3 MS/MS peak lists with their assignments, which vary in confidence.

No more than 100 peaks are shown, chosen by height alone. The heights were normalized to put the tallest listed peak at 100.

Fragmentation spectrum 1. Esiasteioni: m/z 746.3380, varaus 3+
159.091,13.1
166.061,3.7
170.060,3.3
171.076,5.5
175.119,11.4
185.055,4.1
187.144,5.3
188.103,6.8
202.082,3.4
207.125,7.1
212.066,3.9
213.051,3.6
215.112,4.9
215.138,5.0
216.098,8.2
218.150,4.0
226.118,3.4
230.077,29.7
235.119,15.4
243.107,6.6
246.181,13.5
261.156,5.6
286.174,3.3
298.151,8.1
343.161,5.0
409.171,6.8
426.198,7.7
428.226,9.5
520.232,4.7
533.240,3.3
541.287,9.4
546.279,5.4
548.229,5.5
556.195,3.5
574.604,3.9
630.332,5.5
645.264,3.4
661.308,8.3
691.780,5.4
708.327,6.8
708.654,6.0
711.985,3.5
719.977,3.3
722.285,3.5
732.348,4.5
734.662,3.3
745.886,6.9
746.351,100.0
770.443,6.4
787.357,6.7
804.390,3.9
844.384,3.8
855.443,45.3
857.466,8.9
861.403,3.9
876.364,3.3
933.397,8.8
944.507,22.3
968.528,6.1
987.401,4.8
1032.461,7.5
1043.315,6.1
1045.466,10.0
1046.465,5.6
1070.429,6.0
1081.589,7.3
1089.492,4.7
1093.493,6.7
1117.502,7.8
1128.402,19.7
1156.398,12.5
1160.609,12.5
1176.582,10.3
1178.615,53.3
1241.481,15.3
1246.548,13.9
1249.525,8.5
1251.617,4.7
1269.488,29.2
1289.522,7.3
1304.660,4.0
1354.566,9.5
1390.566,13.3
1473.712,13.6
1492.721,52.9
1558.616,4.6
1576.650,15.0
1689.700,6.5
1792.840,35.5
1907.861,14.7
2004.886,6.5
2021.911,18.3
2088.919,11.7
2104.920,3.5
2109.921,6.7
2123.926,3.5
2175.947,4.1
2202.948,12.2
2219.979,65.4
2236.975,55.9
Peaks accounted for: -
Likeliest peptide: none found

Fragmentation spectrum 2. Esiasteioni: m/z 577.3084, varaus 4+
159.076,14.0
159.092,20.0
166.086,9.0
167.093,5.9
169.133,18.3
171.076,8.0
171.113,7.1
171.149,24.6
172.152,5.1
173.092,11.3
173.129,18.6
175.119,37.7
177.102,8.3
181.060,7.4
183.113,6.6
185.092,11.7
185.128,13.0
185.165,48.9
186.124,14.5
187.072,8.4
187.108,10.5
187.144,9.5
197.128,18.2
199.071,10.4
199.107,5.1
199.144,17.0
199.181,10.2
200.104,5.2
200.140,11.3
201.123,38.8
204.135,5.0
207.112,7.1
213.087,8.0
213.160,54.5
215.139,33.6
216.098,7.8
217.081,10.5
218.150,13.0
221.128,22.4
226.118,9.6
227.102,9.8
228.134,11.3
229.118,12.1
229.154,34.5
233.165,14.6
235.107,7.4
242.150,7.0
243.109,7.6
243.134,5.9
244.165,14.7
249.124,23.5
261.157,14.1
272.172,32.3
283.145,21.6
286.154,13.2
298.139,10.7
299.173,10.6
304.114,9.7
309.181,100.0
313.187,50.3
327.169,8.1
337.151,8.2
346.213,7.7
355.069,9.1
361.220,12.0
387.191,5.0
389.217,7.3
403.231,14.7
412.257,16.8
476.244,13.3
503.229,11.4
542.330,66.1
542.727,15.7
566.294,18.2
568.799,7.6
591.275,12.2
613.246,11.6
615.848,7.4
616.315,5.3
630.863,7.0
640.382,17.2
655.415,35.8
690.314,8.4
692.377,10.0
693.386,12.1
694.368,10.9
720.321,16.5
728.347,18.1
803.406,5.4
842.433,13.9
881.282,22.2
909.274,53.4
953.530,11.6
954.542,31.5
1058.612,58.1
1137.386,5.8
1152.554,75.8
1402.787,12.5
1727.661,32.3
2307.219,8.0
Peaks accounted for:
y2 +PK	244.165
y5 +PNK[Carbamidomethyl]	640.382
y6++ +H	389.217
y9 +PLA	1058.612
y11++ +TA	615.848
y13 +TA	1402.787
b3 +TSD	304.114
y3-NH3	412.257
y13-NH3++	693.386
b2-H2O	171.076
b7-H2O	690.314
Likeliest peptide: TSDIFGSPVTATAPLAHPNK[Carbamidomethyl]PK (prob. 0.35)

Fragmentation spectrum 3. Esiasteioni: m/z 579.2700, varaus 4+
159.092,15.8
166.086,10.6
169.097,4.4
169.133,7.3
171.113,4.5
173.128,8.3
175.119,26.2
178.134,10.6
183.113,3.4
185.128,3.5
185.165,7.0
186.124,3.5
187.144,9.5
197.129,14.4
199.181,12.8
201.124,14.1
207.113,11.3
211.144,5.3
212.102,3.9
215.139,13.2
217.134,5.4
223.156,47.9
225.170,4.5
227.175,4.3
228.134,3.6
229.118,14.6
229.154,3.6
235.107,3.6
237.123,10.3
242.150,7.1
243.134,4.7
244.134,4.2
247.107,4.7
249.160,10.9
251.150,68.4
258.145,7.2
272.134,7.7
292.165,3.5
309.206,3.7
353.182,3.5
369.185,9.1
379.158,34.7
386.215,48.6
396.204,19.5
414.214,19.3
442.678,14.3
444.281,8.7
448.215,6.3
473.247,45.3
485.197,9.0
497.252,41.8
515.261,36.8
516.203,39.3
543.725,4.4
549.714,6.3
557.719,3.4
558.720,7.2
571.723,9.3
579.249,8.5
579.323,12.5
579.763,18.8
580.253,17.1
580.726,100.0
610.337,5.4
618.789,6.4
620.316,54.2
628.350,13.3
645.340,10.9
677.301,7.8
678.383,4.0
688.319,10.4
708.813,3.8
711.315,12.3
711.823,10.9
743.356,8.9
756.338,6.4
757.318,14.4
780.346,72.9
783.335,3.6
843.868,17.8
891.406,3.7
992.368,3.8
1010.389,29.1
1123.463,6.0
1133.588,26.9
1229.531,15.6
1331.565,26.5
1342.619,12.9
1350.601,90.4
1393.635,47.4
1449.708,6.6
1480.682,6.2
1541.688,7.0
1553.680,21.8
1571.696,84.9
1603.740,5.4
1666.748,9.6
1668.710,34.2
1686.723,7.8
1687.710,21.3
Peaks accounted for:
y1 +R	175.119
y3 +PN	386.215
y4 +S	473.247
y5 +F	620.316
y6 +C[Carbamidomethyl]	780.346
y14	1571.696
y15 +D	1686.723
y15++	843.868
b2 +HL	251.150
b3 +Y	414.214
b4 +T	515.261
b5 +L	628.350
b9	1010.389
b12 +IIN	1350.601
y2-NH3	272.134
y3-NH3	369.185
y14-H2O	1553.680
y15-H2O	1668.710
y16-H2O++	891.406
b3-H2O	396.204
b4-H2O	497.252
b5-H2O	610.337
a2	223.156
int. AL	185.128
int. TL-CO	187.144
int. TL-H2O	197.129
int. II-CO	199.181
int. LD-CO	201.124
int. FS-CO	207.113
int. PN	212.102
int. TL	215.139
int. II	227.175
int. IN	228.134
int. LD	229.118
int. FS	235.107
Likeliest peptide: HLYTLDGGDIINALC[Carbamidomethyl]FSPNR plus a calcium ion in place of two protons (+37.947 Da), site not determined (prob. 0.90)
Protein: Small ribosomal subunit protein RACK1 (Rack1, P68040) | Species: Mus musculus

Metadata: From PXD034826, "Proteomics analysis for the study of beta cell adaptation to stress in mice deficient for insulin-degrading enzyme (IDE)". The origin of the sample is Mus musculus. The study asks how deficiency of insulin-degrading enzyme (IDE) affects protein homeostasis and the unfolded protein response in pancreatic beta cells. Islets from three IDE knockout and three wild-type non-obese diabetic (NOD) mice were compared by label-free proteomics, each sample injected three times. Proteolysis: trypsin. The instrument was timsTOF. Peaks come from MaxQuant's processed lists, in which most multiply charged fragments are given as 1+.